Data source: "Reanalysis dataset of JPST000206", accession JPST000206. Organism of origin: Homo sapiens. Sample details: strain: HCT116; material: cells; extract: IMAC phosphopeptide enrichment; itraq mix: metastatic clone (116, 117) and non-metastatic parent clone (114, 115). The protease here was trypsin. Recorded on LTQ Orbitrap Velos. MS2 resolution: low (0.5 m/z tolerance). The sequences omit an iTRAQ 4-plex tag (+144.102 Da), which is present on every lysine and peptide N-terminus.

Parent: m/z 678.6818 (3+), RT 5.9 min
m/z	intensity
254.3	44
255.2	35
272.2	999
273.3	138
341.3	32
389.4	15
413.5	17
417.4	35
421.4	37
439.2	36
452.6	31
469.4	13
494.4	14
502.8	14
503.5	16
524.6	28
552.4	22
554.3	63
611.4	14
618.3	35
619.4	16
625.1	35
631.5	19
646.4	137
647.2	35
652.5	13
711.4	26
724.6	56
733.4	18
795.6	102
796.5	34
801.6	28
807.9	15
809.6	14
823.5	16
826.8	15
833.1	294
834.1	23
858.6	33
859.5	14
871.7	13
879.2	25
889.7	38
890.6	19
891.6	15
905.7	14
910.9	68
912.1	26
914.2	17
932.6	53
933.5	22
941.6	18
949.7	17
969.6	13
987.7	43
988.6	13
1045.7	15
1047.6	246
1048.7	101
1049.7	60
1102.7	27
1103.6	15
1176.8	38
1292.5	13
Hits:
1. KHGLAHDEM[Oxidation]KS[Phospho]PR: confident, 99%
Molecular formula: C75[13C]9H141N25[15N]3O26PS
Backbone bonds with an ion: 10 of 12
Taxon: Homo sapiens
Measured neutral mass: 2033.024 Da
Order not shown by the fragments: G3-L4, P12-R13
Peak identities: y(2) 272.2, b(11)-H3PO4^2 833.1, b(7) 1047.6, precursor-H3PO4^3 646.4, b(5) 795.6, b(7) 13C 1048.7, b(2) 554.3, b(4) 724.6, b(6) 932.6, y(2)-H2O 254.3, y(6) 987.7, b(8) 1176.8, y(6)-H3PO4 889.7, y(3) 439.2, b(1) 417.4, b(5) 13C 796.5, y(5) 858.6, y(3)-H3PO4 341.3, b(7)^2 524.6, y(7) 1102.7, y(4) 711.4, b(6) 13C 933.5, y(6)-H3PO4 13C 890.6, y(7) 13C 1103.6, y(5) 13C 859.5, y(6) 13C 988.6